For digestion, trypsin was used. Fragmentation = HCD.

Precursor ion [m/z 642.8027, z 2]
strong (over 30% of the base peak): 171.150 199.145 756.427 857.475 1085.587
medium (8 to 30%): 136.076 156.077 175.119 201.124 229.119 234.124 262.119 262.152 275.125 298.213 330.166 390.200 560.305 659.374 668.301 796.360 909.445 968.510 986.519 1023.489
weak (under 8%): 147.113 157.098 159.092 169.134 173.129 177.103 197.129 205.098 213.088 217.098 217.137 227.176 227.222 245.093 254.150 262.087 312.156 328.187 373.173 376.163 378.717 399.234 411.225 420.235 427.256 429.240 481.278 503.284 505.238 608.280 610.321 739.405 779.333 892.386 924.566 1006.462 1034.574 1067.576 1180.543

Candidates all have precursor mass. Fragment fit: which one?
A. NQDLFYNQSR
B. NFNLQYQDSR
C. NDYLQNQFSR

B
Matched b and y fragment ions: 2 for A, 9 for B and 3 for C.

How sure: very high
Fragment annotation: {"136.076": "imm Y", "175.119": "y1", "234.124": "a2", "245.093": "b2-NH3", "262.119": "b2", "262.152": "y2", "376.163": "b3", "505.238": "y4", "668.301": "y5", "779.333": "y6-NH3", "796.360": "y6", "909.445": "y7", "1006.462": "y8-NH3", "1023.489": "y8"}